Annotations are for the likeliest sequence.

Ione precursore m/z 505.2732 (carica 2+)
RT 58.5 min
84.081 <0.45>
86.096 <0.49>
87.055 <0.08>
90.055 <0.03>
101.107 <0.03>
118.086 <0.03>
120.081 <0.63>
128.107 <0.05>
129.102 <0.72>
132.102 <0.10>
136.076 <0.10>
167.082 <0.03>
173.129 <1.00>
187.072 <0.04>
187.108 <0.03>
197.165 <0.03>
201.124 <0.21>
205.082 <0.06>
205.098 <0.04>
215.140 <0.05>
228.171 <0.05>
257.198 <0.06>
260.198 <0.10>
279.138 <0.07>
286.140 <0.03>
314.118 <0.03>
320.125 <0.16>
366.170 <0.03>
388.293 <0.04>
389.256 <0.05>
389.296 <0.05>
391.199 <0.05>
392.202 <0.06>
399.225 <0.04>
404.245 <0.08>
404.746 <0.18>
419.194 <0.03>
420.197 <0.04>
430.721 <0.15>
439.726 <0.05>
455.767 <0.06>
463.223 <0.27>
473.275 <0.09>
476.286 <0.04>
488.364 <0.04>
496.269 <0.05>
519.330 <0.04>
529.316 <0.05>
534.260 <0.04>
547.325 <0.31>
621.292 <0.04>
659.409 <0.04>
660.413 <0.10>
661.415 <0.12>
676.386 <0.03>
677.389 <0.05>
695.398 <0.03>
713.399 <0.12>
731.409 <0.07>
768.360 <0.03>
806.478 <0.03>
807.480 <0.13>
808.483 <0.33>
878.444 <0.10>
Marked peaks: y1 +L = 132.102, y2 +M(+15.99) = 279.138, y3 +S = 366.170, y4 +P = 463.223, y5 +A = 534.260, y6 +S = 621.292, y7 +F = 768.360, b3 +KIF = 389.256, b4 +S = 476.286, b5 +A = 547.325, b7 +PS = 731.409, b8 +M(+15.99) = 878.444, b8++ = 439.726, y2-CH4SO = 215.140, y4-CH4SO = 399.225, b5-H2O = 529.316, b7-H2O = 713.399, b8-H2O++ = 430.721, a1 = 101.107, a5 = 519.330, precursor-CH4SO++ = 473.275, precursor-H2O++ = 496.269, imm. K-NH3 = 84.081, imm. L/I = 86.096, imm. F = 120.081
ID: KIFSAPSM(+15.99)L - 0.99
Formula: C46H76N10O13S; Calculated monoisotopic mass: 1008.5314 Da; Bond coverage: 7 of 8; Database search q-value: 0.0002; Source protein: Zinc finger and BTB domain-containing protein 40 (ZBTB40, Q9NUA8); Species: Homo sapiens; Measured neutral mass: 1008.532 Da

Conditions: Organism(s): Homo sapiens. The sample: run type: fraction series; strain: SK-N-MC expressing HLA-A*02:01; material: cells; health: Ewing sarcoma; treatment: interferon gamma; dose: 100 IU/mL; time: 24 h; extract: HLA class I peptides (bb7.2 immunoprecipitation); fraction: 4. No protease was used to prepare these peptides. Data were collected with HCD fragmentation on Orbitrap Fusion.